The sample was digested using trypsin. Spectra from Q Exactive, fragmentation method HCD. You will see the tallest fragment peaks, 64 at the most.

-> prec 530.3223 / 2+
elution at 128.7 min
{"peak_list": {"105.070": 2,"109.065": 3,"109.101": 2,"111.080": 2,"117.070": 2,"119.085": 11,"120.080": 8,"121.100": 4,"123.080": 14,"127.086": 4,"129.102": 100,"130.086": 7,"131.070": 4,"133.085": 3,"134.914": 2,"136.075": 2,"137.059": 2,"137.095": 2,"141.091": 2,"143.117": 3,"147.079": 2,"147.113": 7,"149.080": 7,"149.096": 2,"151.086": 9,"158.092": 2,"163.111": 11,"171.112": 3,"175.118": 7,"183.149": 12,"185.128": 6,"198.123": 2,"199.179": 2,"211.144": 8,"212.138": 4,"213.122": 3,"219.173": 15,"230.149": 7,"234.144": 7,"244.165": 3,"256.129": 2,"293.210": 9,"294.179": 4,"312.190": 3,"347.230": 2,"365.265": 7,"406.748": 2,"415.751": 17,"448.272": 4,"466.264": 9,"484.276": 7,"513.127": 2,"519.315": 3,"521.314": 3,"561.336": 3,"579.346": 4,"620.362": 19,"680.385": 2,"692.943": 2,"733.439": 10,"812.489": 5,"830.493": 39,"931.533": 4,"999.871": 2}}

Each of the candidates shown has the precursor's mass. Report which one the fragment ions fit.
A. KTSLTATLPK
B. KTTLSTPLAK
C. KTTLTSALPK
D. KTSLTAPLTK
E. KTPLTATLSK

Final answer: E, KTPLTATLSK.

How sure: 0.99
Peak identities: [(147.113, "y1+"), (234.144, "y2+"), (347.230, "y3+"), (448.272, "y4+"), (519.315, "y5+"), (620.362, "y6+"), (733.439, "y7+"), (830.493, "y8+"), (415.751, "y8++"), (931.533, "y9+"), (230.149, "b2+"), (129.102, "y1-H2O+"), (130.086, "y1-NH3+"), (812.489, "y8-H2O+"), (406.748, "y8-H2O++"), (212.138, "b2-H2O+"), (213.122, "b2-NH3+"), (521.314, "precursor-H2O++"), (294.179, "internal-TPL-H2O"), (312.190, "internal-TPL"), (484.276, "internal-PLTAT")]